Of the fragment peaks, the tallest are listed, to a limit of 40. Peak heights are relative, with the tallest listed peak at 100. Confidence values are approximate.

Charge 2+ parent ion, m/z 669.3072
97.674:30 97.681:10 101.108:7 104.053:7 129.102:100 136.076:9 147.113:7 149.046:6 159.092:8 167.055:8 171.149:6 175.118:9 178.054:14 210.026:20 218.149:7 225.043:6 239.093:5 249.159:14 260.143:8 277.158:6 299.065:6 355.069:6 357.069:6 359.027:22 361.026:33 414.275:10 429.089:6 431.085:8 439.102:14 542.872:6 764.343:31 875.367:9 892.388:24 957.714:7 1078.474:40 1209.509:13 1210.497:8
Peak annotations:
- 101.108: a1
- 104.053: imm M
- 159.092: imm W
- 175.118: y1
- 260.143: b2
- 764.343: y7
- 875.367: y8-17
- 892.388: y8
- 1078.474: y9
- 1209.509: y10
Leading candidate: KMWQGAEMSNR, 0.99
Modifications: none; Theoretical neutral mass: 1336.6016 Da; Precursor mass error: -1.3 ppm; Cleavages seen: 5 of 10; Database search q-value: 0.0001; Observed mass: 1336.600 Da; Residues whose order the peaks leave open: G5-N10

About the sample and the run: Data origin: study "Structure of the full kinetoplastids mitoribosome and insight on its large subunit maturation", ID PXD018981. The study covers Leishmania tarentolae and Trypanosoma cruzi cruzi. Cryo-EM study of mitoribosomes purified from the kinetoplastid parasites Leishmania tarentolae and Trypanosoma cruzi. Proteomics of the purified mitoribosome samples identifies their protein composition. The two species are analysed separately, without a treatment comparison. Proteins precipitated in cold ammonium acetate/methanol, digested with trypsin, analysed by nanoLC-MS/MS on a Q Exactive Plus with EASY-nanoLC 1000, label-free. Proteolysis was carried out with trypsin. Fragmentation mode: HCD.